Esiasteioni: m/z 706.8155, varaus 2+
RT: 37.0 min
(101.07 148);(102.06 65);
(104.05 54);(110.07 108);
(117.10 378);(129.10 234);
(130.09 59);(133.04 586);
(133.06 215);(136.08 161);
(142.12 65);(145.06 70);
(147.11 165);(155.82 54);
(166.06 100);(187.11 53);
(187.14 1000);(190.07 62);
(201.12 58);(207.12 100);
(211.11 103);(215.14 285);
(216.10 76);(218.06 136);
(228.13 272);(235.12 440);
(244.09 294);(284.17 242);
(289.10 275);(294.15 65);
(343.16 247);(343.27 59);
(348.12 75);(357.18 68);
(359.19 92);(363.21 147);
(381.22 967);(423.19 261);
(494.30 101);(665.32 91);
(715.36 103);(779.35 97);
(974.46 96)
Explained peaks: imm E 102.06; imm M 104.05; y1-18 129.10; y1-17 130.09; imm C(cam) 133.04; y1 147.11; a2 187.14; b2 215.14; internal C[Carbamidomethyl]GA 289.10; internal NEI 357.18; y3 423.19; y5 665.32; y6-64 715.36; y6 779.35; y9-64 974.46
Putative peptide: TLC[Carbamidomethyl]GAMNEIM[Oxidation]EK, fairly confident
Elemental formula: C56H97N15O21S3
Calculated monoisotopic mass: 1411.6146 Da
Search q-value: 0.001
Protein: Oligopeptide-binding protein oppA (TPE_2006, S5ZVY6)
Observed mass: 1411.616 Da
Stretches of unproven order: T1-L2, C3-M6, E8-I9, M10-E11

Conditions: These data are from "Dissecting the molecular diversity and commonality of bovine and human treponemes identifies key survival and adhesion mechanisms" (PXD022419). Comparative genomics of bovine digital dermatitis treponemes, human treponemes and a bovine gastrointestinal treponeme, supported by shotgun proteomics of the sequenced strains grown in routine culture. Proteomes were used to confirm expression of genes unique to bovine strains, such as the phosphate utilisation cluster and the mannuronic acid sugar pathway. Conditions of this sample: organism: Treponema pedis; material: cell pellet. Proteins were subjected to digestion with trypsin. Instrument of acquisition: Q Exactive.